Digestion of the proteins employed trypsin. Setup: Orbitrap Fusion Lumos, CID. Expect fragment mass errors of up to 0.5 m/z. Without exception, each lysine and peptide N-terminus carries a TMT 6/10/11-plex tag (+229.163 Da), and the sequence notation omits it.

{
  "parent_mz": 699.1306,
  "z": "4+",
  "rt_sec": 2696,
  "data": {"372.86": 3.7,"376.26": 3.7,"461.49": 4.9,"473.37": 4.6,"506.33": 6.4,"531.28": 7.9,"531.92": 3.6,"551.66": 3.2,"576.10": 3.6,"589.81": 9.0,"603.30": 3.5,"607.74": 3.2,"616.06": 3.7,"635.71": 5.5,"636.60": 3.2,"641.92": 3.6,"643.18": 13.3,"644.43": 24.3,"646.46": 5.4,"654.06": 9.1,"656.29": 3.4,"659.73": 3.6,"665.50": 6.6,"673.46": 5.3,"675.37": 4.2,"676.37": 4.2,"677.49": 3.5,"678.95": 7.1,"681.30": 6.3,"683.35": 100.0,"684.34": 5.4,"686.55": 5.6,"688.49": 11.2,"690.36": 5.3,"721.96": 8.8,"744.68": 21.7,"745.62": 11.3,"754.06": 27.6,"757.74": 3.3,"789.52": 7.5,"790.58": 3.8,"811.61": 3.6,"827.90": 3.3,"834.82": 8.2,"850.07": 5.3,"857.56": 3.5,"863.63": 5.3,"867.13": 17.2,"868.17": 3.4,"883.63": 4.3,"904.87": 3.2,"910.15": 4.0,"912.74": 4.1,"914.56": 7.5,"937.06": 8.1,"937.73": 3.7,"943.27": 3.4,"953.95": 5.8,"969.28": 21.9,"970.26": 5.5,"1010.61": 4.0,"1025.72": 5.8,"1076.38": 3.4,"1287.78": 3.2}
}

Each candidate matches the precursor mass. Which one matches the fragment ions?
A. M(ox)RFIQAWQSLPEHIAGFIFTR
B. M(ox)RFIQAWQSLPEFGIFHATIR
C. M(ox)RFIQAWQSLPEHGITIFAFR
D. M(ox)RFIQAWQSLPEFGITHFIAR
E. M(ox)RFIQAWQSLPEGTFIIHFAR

D. Totals of matched b and y ions: 12 for A, 15 for B, 11 for C, 19 for D and 13 for E.

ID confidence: 0.99
Peaks accounted for: 506.33 y4; 643.18 y5; 857.56 y7; 914.56 y8; 1287.78 y11; 644.43 y11++; 937.06 y16++; 589.81 b7++; 654.06 b8++; 754.06 b10++; 867.13 b12++; 969.28 b14++; 1025.72 b15++; 688.49 b9-H2O++; 744.68 y13++ or y6